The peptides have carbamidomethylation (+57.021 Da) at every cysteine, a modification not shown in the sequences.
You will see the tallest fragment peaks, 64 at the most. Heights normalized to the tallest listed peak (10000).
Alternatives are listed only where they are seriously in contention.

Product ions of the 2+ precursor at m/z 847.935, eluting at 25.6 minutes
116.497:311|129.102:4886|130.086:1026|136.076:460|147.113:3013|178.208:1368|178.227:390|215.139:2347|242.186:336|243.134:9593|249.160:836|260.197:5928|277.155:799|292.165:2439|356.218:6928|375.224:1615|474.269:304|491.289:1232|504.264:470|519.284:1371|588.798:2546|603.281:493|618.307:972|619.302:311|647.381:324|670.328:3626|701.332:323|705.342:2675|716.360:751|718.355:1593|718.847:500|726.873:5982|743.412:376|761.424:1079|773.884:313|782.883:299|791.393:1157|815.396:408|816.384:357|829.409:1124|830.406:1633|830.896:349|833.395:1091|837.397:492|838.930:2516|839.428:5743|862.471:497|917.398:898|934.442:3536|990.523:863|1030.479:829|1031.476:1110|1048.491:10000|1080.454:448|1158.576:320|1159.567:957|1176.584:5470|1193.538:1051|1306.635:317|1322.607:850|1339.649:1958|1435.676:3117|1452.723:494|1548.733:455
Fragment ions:
  147.113 y1
  260.197 y2
  375.224 y3
  504.264 y4
  618.307 y5
  705.342 y6
  833.395 y7
  934.442 y8
  1048.491 y9
  1176.584 y10
  588.798 y10++
  1339.649 y11
  670.328 y11++
  1452.723 y12
  726.873 y12++
  791.393 y13++
  243.134 b2
  356.218 b3
  519.284 b4
  647.381 b5
  761.424 b6
  862.471 b7
  990.523 b8
  1435.676 b12
  1548.733 b13
  129.102 y1-H2O
  130.086 y1-NH3
  242.186 y2-H2O
  815.396 y7-H2O
  816.384 y7-NH3
  1030.479 y9-H2O
  1031.476 y9-NH3
  1158.576 y10-H2O
  1159.567 y10-NH3
  1322.607 y11-NH3
  782.883 y13-NH3++
  743.412 b6-H2O
  215.139 a2
  491.289 a4
  838.930 parent-H2O++
  839.428 parent-NH3++
  249.160 internal LY-CO
  277.155 internal LY
  292.165 internal YK
  136.076 immonium Y
  619.302 y5 13C
Assignment: LELYKNTQSNEDLK, probability 0.99
Bonds covered: 13 of 13

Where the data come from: How were the spectra acquired? On Orbitrap Fusion ETD, using HCD. Origin: chemical peptide synthesis.